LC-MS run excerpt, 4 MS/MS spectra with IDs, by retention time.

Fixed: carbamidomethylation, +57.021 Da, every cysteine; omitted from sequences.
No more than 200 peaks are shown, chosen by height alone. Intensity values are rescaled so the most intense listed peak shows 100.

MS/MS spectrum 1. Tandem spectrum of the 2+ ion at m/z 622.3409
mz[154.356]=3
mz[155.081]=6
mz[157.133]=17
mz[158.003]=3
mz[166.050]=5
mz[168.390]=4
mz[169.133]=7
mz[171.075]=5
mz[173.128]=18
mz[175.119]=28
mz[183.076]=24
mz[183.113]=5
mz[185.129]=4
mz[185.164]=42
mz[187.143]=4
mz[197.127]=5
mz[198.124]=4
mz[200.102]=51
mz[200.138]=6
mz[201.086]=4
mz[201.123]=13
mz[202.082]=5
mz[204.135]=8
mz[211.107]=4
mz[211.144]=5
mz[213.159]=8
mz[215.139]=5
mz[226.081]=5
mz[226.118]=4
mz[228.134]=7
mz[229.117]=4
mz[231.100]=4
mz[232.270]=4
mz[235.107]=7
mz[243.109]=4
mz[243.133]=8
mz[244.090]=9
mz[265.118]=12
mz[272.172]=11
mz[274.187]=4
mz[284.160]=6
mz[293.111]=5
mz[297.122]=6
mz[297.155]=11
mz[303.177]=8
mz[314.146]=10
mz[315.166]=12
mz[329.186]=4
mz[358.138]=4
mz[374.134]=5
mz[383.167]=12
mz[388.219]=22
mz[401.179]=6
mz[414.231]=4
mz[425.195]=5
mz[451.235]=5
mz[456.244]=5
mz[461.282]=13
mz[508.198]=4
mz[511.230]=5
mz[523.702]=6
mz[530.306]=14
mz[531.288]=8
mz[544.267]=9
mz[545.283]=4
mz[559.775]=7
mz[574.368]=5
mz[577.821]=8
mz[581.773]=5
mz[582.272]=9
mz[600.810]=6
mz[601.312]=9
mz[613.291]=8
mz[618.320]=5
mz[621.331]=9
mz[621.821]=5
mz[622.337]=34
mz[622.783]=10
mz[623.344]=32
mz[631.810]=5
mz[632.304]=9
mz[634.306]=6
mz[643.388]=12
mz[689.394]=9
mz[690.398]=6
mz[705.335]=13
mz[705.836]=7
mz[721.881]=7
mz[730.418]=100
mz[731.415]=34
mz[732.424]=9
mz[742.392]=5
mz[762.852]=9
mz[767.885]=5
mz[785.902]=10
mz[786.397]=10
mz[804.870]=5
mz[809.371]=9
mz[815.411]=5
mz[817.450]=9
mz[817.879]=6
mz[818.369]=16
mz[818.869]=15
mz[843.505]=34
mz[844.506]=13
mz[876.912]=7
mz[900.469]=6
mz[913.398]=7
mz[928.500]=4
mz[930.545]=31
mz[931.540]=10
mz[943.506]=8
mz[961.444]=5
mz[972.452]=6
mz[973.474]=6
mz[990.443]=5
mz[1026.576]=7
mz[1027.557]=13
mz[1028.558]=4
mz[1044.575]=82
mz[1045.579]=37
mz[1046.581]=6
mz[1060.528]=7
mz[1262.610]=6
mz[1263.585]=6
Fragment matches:
175.12 → y1
303.18 → y2
643.39 → y5
730.42 → y6
843.51 → y7
930.55 → y8
1044.58 → y9
200.10 → b2
314.15 → b3
401.18 → b4
1026.58 → y9-18
1027.56 → y9-17
577.82 → y10-18(2+)
183.08 → b2-17
297.12 → b3-17
383.17 → b4-18
622.34 → p(2+)
297.16 → int NSI-18
315.17 → int NSI
731.42 → y6 13C
732.42 → y6 13C2
844.51 → y7 13C
1028.56 → y9-17 13C
1045.58 → y9 13C
1046.58 → y9 13C2
Putative peptide: AQNSISNIIQR
Confidence: secure, 98%
Next best: none
Chemical formula: C51H90N18O18
Theoretical neutral mass: 1242.6680 Da
Precursor mass error: -0.6 ppm
Cleavages seen: 7 of 10
Precursor neutral mass: 1242.667 Da
Order taken from the database: A1-Q2, N7-I9

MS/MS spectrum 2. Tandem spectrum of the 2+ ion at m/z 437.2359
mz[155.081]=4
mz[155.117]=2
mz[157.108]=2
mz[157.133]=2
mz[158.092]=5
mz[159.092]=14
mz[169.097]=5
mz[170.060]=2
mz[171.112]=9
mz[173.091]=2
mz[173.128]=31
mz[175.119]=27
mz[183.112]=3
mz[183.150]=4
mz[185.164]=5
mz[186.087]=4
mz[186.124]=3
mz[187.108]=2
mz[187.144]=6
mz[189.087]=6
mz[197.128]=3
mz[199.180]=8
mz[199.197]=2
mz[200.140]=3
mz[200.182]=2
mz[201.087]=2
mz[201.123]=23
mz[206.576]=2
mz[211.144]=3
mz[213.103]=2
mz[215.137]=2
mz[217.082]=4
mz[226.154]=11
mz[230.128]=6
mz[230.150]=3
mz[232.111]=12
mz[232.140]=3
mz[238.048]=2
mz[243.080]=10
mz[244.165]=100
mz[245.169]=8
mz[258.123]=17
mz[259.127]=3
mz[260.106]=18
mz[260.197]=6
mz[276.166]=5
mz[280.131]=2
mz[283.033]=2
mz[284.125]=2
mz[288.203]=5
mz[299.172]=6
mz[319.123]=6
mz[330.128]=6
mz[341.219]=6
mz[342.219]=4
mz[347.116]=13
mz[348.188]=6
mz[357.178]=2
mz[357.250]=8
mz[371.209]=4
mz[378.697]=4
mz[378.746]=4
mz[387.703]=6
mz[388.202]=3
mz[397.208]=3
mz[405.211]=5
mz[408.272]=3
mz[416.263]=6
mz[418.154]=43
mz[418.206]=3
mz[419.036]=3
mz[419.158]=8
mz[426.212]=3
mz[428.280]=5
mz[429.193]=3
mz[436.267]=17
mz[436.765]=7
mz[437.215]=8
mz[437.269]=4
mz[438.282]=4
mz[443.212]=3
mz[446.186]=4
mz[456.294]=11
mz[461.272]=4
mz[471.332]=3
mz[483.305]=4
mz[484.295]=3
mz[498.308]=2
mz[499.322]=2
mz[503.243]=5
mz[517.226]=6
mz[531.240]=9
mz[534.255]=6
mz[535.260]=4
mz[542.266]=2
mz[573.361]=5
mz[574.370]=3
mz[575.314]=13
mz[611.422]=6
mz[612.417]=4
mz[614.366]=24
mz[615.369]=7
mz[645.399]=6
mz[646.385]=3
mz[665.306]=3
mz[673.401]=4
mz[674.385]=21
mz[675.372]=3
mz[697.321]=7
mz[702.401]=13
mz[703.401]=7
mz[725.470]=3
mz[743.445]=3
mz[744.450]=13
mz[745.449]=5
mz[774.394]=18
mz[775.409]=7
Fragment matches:
244.17 → y2
357.25 → y3
614.37 → y5
774.39 → y6
387.70 → y6(2+)
260.11 → b2
446.19 → b3
517.23 → b4
226.15 → y2-18
299.17 → y5-17(2+)
232.11 → a2
371.21 → int WAI
418.15 → int CWA
531.24 → int CWAI
159.09 → imm W
245.17 → y2 13C
388.20 → y6(2+) 13C
419.16 → int CWA 13C
615.37 → y5 13C
Putative peptide: VCWAIPK
Confidence: probable, 90%
Next best: none
Chemical formula: C41H64N10O9S
Theoretical neutral mass: 872.4578 Da
Precursor mass error: -0.7 ppm
Cleavages seen: 5 of 6
Precursor neutral mass: 872.457 Da
Order taken from the database: P6-K7

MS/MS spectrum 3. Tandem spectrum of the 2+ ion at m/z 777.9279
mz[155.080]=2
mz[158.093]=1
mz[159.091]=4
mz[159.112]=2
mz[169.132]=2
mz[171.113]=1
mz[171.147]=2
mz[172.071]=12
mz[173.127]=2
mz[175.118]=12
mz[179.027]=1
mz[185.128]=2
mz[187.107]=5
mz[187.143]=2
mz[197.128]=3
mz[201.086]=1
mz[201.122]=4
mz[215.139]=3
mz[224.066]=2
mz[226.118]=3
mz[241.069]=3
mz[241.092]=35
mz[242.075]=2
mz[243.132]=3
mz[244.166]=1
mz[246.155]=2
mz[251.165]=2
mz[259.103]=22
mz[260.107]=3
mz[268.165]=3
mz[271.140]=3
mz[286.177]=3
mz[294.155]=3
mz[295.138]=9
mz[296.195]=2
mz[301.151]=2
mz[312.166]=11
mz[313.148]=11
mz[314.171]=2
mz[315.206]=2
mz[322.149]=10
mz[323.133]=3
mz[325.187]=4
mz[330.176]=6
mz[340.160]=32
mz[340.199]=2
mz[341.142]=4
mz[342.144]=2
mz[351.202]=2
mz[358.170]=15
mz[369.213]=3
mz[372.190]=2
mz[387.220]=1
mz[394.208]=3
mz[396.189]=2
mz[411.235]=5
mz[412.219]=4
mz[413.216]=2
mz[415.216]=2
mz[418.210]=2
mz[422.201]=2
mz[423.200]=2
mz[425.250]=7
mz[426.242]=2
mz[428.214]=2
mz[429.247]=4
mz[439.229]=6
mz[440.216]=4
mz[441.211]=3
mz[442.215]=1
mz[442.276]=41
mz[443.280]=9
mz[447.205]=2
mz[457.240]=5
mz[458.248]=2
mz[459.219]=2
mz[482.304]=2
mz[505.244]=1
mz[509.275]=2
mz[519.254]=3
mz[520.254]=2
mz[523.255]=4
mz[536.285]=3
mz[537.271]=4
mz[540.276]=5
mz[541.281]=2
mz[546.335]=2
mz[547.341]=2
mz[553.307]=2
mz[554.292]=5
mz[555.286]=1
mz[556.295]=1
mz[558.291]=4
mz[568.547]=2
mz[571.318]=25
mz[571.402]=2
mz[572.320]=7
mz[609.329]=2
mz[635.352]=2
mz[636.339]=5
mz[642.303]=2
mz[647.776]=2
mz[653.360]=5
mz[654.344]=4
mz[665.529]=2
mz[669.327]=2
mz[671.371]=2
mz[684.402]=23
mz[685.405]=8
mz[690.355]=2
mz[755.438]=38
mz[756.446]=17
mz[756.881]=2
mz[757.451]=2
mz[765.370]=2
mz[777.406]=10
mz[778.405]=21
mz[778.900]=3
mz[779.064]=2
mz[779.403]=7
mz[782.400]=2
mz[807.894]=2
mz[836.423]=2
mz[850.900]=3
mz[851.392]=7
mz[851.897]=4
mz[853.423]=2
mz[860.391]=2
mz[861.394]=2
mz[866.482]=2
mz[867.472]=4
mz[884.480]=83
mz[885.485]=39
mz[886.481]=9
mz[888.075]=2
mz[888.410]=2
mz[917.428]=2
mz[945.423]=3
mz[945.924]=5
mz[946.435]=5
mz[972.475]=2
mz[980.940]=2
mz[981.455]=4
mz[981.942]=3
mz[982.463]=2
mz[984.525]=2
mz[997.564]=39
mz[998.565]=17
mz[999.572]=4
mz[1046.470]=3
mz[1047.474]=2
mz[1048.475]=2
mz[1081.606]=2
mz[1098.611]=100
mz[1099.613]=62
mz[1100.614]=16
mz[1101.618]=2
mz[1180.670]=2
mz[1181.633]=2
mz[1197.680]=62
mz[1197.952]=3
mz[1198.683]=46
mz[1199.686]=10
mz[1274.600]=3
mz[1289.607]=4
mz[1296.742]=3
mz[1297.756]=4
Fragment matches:
175.12 → y1
246.16 → y2
442.28 → y4
571.32 → y5
684.40 → y6
755.44 → y7
884.48 → y8
997.56 → y9
1098.61 → y10
1197.68 → y11
1296.74 → y12
172.07 → b2
259.10 → b3
358.17 → b4
457.24 → b5
558.29 → b6
671.37 → b7
984.53 → b10
158.09 → y1-17
425.25 → y4-17
553.31 → y5-18
554.29 → y5-17
369.21 → y7-18(2+)
241.09 → b3-18
340.16 → b4-18
341.14 → b4-17
439.23 → b5-18
440.22 → b5-17
540.28 → b6-18
653.36 → b7-18
654.34 → b7-17
782.40 → b8-18
330.18 → a4
429.25 → a5
159.11 → int SV-28
169.13 → int PV-28
171.11 → int VA
173.13 → int VT-28
185.13 → int AL
187.11 → int SV
187.14 → int TI-28
197.13 → int PV
201.09 → int EA
201.12 → int VT
215.14 → int TI
243.13 → int IE
268.17 → int PVA
286.18 → int SVV
301.15 → int NSV
314.17 → int IEA
387.22 → int SVVT
415.22 → int TIEA
260.11 → b3 13C
342.14 → b4-17 13C
443.28 → y4 13C
458.25 → b5 13C
541.28 → b6-18 13C
572.32 → y5 13C
685.41 → y6 13C
756.45 → y7 13C
757.45 → y7 13C2
885.49 → y8 13C
886.48 → y8 13C2
998.57 → y9 13C
999.57 → y9 13C2
1099.61 → y10 13C
1100.61 → y10 13C2
1101.62 → y10 13C3
1198.68 → y11 13C
1199.69 → y11 13C2
1297.76 → y12 13C
Putative peptide: GNSVVTIEALEPVAR
Confidence: secure, 99%
Next best: none
Chemical formula: C67H115N19O23
Theoretical neutral mass: 1553.8413 Da
Precursor mass error: -0.0 ppm
Cleavages seen: 12 of 14
Precursor neutral mass: 1553.841 Da
Order taken from the database: G1-N2, P12-V13

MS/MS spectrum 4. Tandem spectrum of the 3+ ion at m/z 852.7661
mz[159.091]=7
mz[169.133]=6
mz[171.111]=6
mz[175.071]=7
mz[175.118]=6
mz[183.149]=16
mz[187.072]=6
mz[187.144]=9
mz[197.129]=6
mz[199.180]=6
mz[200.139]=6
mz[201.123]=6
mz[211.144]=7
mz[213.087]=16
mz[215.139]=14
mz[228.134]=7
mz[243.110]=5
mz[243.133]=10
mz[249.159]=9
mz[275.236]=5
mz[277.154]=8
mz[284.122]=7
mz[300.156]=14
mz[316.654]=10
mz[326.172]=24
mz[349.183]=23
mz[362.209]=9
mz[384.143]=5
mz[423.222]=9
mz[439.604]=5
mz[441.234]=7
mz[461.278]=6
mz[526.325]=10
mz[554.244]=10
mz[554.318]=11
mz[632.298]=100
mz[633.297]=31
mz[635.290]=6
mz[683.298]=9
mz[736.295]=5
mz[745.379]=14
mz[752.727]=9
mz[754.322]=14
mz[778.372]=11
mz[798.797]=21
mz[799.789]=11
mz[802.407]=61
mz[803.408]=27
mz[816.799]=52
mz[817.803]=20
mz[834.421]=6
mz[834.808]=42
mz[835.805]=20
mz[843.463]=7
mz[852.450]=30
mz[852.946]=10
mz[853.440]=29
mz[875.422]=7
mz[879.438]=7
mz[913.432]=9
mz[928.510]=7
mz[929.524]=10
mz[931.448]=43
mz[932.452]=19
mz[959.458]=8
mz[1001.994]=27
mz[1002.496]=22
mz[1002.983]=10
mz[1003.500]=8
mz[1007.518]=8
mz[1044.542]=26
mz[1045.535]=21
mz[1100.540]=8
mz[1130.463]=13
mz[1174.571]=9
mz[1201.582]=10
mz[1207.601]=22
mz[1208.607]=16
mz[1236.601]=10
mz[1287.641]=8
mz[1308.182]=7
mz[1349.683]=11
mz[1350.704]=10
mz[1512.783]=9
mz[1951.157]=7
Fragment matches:
175.12 → y1
349.18 → y3
632.30 → y6
316.65 → y6(2+)
745.38 → y7
802.41 → y8
931.45 → y9
1044.54 → y10
1207.60 → y11
1001.99 → y19(2+)
441.23 → b4
554.32 → b5
1236.60 → b12
1349.68 → b13
1512.78 → b14
913.43 → y9-18
213.09 → b2-18
326.17 → b3-18
423.22 → b4-18
526.33 → a5
171.11 → int GL
175.07 → int SS
183.15 → int LP-28
187.07 → int DA
187.14 → int TL-28
197.13 → int TL-18
211.14 → int LP
215.14 → int TL
243.13 → int IE
249.16 → int LY-28
277.15 → int LY
284.12 → int PDA
300.16 → int IEG
633.30 → y6 13C
803.41 → y8 13C
932.45 → y9 13C
1002.50 → y19(2+) 13C
1208.61 → y11 13C
Putative peptide: ETLPLPPDASNTLYIEGLPADSSR
Confidence: probable, 90%
Next best: none
Chemical formula: C112H178N28O40
Theoretical neutral mass: 2555.2755 Da
Precursor mass error: +0.4 ppm
Cleavages seen: 11 of 23
Precursor neutral mass: 2555.276 Da
Order taken from the database: E1-P4, P6-T12, P19-D21

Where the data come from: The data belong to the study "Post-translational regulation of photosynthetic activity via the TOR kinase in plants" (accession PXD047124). Material from Nicotiana benthamiana was analysed. Conditions of this sample: material: leaf. The proteins underwent trypsin digestion. MS instrument: Q Exactive | fragmentation: HCD.